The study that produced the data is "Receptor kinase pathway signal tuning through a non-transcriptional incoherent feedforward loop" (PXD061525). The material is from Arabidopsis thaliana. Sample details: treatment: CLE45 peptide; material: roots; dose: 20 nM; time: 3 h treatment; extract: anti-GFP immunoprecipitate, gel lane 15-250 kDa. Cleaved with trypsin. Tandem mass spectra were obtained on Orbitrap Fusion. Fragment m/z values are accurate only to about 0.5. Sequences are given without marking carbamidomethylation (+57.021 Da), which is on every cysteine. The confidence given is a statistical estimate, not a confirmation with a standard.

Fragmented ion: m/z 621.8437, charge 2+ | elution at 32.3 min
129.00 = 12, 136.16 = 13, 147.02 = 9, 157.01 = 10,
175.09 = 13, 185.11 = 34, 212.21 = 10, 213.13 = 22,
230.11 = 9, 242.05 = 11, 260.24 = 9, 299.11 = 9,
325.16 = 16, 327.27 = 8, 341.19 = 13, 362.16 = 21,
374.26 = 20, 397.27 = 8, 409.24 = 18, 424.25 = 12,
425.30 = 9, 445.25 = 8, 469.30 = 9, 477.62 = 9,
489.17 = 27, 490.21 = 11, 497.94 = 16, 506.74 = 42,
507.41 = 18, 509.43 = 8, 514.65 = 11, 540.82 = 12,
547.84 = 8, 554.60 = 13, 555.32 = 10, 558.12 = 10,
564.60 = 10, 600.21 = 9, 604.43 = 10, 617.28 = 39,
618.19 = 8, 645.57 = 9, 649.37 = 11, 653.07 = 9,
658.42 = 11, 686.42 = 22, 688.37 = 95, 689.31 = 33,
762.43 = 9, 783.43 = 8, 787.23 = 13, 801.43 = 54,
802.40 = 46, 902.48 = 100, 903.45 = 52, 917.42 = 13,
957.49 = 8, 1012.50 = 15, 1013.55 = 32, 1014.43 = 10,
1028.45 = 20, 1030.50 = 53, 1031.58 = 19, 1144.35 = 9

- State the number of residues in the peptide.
  11 amino acid residues.

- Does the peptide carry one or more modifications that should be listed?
  No modification to report.

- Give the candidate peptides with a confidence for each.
  VLQTLAQDQAR
Estimated confidence: confident

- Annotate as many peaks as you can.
  157.01 -> y1-H2O, 175.09 -> y1, 185.11 -> a2, 213.13 -> b2, 341.19 -> b3, 374.26 -> y3, 424.25 -> b4-H2O, 489.17 -> y4, 490.21 -> y4 13C, 506.74 -> y9-H2O++, 555.32 -> b5, 617.28 -> y5, 618.19 -> y5 13C, 688.37 -> y6, 689.31 -> y6 13C, 783.43 -> y7-H2O, 801.43 -> y7, 902.48 -> y8, 903.45 -> y8 13C, 1012.50 -> y9-H2O, 1030.50 -> y9, 1031.58 -> y9 13C

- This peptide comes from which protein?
  Eukaryotic aspartyl protease family protein (MOJ9.20, F4K5B9), residues 77 to 87 (shared; other genes: 2).

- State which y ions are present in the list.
  y1, y3, y4, y5, y6, y7, y8 and y9.

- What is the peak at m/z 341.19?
  The peak at m/z 341.19 is the ion b3, which here means the first 3 residues (VLQ), charge 1+.